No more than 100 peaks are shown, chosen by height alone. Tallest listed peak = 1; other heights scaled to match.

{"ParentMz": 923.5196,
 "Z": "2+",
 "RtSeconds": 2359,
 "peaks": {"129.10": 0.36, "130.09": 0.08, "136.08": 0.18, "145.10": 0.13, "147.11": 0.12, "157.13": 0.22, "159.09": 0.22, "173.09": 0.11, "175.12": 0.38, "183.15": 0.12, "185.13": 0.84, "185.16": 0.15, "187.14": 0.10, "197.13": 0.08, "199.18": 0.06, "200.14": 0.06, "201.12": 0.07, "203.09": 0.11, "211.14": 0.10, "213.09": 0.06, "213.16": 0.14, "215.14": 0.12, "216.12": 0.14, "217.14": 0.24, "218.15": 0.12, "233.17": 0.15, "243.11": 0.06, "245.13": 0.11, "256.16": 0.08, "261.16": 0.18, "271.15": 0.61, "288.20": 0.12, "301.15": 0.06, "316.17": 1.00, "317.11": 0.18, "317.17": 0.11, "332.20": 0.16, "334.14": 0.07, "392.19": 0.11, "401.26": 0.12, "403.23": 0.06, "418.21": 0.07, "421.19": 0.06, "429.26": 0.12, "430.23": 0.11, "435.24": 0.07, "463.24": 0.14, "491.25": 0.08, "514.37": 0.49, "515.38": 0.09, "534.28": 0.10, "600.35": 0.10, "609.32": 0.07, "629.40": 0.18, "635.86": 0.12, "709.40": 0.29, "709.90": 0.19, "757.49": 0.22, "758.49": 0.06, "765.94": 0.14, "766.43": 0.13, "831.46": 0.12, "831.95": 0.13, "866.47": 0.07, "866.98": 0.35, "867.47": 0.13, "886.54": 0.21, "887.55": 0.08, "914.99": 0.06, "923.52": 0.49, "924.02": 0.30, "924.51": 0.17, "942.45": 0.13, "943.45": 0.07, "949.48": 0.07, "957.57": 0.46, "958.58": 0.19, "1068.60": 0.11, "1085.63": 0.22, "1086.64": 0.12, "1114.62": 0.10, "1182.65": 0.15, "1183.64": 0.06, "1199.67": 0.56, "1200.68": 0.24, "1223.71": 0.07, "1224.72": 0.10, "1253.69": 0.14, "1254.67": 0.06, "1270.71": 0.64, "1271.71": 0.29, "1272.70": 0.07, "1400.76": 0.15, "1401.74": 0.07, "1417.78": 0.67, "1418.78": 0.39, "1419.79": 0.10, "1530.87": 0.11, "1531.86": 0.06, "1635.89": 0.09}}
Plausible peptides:
#1 IAMIFANQAEKDILLR (confidence 0.99)
PTMs: none; Chemical formula: C83H140N22O23S; Mass error: +3.5 ppm; Bonds covered: 14 of 15; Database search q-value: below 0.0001; Taxon: Echinococcus multilocularis
Annotated peaks: 175.12 = y1, 288.20 = y2, 514.37 = y4, 629.40 = y5, 757.49 = y6, 886.54 = y7, 957.57 = y8, 1085.63 = y9, 1199.67 = y10, 600.35 = y10^2, 1270.71 = y11, 635.86 = y11^2, 1417.78 = y12, 709.40 = y12^2, 1530.87 = y13, 765.94 = y13^2, 831.46 = y14^2, 866.98 = y15^2, 185.13 = b2, 316.17 = b3, 429.26 = b4, 609.32 = b11^2, 1068.60 = y9-NH3, 1182.65 = y10-NH3, 1253.69 = y11-NH3, 1400.76 = y12-NH3, 157.13 = a2, 401.26 = a4, 923.52 = precursor^2, 203.09 = internal AM, 217.14 = internal MI-CO, 233.17 = internal IF-CO, 243.11 = internal NQ, 245.13 = internal MI, 261.16 = internal IF, 332.20 = internal IFA, 463.24 = internal AMIF, 317.17 = b3+i, 515.38 = y4+i, 709.90 = y12^2+i, 758.49 = y6+i, 766.43 = y13^2+i, 867.47 = y15^2+i, 924.02 = precursor^2+i, 958.58 = y8+i, 1086.64 = y9+i, 1183.64 = y10-NH3+i, 1200.68 = y10+i, 1271.71 = y11+i, 1418.78 = y12+i, 1419.79 = y12+2i

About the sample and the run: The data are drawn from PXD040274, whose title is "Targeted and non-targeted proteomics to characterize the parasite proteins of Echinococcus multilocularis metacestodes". Sampled organism(s): Echinococcus multilocularis. Sample details: material: metacestode vesicle tissue; method: nanoLC C18, Q Exactive, data-dependent label-free. The peptides result from digestion with trypsin. These are HCD spectra.